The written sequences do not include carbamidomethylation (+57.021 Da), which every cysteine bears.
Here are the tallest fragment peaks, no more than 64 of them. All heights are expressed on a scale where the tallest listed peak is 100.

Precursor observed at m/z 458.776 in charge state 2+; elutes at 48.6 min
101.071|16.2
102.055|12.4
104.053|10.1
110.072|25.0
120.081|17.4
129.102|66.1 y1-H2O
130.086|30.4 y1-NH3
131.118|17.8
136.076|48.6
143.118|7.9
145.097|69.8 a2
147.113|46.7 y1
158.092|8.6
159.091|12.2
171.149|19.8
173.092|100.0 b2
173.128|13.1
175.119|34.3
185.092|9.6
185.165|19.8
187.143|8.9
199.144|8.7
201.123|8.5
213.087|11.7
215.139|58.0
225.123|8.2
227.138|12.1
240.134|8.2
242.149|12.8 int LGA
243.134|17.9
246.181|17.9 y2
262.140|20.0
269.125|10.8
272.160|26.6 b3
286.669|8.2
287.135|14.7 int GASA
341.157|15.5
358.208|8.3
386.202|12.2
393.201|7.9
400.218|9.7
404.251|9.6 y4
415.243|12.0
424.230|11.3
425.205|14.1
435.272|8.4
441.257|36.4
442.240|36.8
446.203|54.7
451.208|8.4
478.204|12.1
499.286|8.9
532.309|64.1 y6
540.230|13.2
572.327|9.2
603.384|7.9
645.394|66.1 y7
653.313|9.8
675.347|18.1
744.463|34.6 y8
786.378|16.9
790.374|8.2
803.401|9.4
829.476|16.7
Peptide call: TAVLGASAVK - 0.99
Bond coverage: 6 of 9 | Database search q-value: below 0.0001 | Residues the ladder does not order: T1-A2, G5-A6, S7-A8

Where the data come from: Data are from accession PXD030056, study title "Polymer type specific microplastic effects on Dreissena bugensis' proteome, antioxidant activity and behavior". Material from Dreissena rostriformis bugensis was analysed. The sample: material: digestive gland. enzyme=trypsin. Instrument: Q Exactive HF-X.